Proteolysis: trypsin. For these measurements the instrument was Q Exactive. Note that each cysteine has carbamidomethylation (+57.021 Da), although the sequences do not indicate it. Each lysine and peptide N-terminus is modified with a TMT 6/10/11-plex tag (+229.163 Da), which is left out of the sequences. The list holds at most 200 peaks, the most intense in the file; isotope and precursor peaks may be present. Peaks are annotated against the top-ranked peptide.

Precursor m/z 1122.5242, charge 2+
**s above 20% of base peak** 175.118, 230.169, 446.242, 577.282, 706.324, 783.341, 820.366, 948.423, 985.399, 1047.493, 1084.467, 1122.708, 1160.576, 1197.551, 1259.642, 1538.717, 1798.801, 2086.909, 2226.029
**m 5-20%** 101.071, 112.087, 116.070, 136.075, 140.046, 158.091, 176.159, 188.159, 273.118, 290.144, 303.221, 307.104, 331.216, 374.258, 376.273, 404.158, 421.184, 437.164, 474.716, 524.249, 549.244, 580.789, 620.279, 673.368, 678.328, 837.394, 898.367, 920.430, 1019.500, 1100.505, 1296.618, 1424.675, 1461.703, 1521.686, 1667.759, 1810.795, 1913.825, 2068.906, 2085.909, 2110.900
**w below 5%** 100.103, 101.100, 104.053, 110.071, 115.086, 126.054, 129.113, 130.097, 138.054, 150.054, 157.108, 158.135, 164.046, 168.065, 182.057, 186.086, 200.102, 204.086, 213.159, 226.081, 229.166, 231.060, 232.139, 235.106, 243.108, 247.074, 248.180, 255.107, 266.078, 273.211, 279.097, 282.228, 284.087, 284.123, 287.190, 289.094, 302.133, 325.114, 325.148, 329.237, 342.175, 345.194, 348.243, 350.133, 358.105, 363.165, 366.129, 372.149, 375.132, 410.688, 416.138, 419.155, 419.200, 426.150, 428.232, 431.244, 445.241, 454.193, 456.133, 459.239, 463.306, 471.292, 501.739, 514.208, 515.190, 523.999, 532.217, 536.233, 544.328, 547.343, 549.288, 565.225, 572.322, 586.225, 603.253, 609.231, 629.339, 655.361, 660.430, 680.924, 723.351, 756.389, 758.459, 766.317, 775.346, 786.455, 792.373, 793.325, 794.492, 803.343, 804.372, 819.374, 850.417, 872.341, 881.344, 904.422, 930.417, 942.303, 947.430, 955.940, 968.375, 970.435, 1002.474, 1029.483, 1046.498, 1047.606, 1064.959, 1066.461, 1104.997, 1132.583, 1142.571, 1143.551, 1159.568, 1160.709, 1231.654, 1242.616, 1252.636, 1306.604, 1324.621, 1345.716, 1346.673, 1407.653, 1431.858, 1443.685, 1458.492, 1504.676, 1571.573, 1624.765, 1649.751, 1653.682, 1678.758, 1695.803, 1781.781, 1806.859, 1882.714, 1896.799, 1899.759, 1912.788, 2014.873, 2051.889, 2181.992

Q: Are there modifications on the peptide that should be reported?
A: No, there is none to report.

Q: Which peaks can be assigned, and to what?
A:
y1 175.118
y2 290.144
y3 421.184
y4 549.244
y5 620.279
y6 783.341
y7 898.367
y8 985.399
y9 1084.467
y10 1197.551
y11 1296.618
y12 1424.675
y13 1538.717
y14 1667.759
y15 1798.801
y16 1913.825
b1 331.216
b2 446.242
b3 577.282
b4 706.324
b5 820.366
b6 948.423
b7 1047.493
b8 1160.576
b9 1259.642
b10 1346.673
b11 1461.703
b12 1624.765
b13 1695.803
y1-H2O 157.108
y1-NH3 158.091
y2-NH3 273.118
y3-NH3 404.158
y4-NH3 532.217
y5-NH3 603.253
y6-NH3 766.317
y7-NH3 881.344
y8-NH3 968.375
y9-H2O 1066.461
y12-NH3 1407.653
y13-NH3 1521.686
y14-H2O 1649.751
y15-NH3 1781.781
y16-NH3 1896.799
b2-H2O 428.232
b5-NH3 803.343
b6-H2O 930.417
b7-H2O 1029.483
b8-H2O 1142.571
b8-NH3 1143.551
b9-NH3 1242.616
b11-H2O 1443.685
a1 303.221
a3 549.288
a4 678.328
a5 792.373
a6 920.430
a7 1019.500
a8 1132.583
a9 1231.654
internal AQ 200.102
internal VI 213.159
internal YA 235.106
internal NQ 243.108
internal DM 247.074
internal DY 279.097
internal VSD-H2O 284.123
internal VSD 302.133
internal NQV 342.175
internal DYA 350.133
internal YAQ 363.165
internal SDY 366.129
internal ENQ 372.149
internal MEN 375.132
internal SDYA 437.164
Q immonium 101.071
M immonium 104.053
R-NH3 immonium 112.087
R immonium 129.113
Y immonium 136.075
cleaved tag 230.169

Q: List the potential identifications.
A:
- TDMENQVIVSDYAQMDR: 99%

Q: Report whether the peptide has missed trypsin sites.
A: None.

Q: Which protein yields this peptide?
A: T-complex protein 1 subunit delta (NEMVEDRAFT_v1g176357, A7T288), residues 206 to 222.

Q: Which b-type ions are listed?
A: b1, b2, b3, b4, b5, b6, b7, b8, b9, b10, b11, b12 and b13.

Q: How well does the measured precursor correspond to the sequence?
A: Theoretical m/z 1122.5273; mass error -2.8 ppm.